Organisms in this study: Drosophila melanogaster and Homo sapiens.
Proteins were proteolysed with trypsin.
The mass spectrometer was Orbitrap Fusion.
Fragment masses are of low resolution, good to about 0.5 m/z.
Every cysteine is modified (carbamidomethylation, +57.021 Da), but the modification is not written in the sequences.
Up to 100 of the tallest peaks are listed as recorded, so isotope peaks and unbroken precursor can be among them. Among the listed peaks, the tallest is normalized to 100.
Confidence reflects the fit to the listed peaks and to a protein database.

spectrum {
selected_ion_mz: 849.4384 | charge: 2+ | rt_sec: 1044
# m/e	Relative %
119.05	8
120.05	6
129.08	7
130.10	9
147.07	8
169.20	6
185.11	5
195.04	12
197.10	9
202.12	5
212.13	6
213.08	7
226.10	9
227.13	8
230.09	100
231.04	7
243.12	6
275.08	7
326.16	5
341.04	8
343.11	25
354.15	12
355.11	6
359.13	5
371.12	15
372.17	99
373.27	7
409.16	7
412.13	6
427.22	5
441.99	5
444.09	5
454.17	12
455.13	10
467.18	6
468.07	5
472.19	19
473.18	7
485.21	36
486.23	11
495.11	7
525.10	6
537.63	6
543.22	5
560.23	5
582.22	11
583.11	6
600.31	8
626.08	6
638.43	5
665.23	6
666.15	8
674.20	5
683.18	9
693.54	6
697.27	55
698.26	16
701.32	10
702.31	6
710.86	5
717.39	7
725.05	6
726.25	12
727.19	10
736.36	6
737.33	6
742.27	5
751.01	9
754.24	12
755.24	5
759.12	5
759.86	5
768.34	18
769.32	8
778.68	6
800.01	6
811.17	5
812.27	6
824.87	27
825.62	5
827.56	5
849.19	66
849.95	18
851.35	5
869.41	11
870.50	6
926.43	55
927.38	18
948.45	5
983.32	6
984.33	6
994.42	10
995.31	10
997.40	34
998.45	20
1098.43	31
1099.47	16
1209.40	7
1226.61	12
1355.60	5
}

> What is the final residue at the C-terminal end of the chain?
It is lysine (K).

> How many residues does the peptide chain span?
Peptide length = 16 residues.

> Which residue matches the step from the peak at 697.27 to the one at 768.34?
The difference is 71.07, which corresponds to alanine (A), residue mass 71.04.

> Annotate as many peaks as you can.
129.08 y1-H2O; 130.10 y1-NH3; 147.07 y1; 202.12 a2; 212.13 b2-H2O; 213.08 b2-NH3; 230.09 b2; 275.08 y2; 326.16 b3-NH3; 343.11 b3; 354.15 y3-H2O; 372.17 y3; 373.27 y3 13C; 444.09 a4; 454.17 b4-H2O; 467.18 y4-H2O; 472.19 b4; 473.18 b4 13C; 485.21 y4; 486.23 y4 13C; 582.22 b5-H2O or y5-H2O; 683.18 b6-H2O; 697.27 y6; 698.26 y6 13C; 701.32 b6; 702.31 b6 13C; 754.24 b7-H2O; 768.34 y7; 769.32 y7 13C; 812.27 b8-NH3; 869.41 y8; 870.50 y8 13C; 926.43 y9; 927.38 y9 13C; 983.32 b10-H2O; 997.40 y10; 998.45 y10 13C; 1098.43 y11 or b11; 1226.61 y12; 1355.60 y13

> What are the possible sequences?
TQLEQTAGTAPDLPQK - secure

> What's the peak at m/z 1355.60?
Identity of m/z 1355.60: y13 - the last 13 residues (EQTAGTAPDLPQK), charge 1+.

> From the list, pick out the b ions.
b2, b3, b4 and b6.

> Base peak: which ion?
The ion b2 accounts for m/z 230.09: the first 2 residues (TQ), charge 1+.

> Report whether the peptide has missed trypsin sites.
Zero.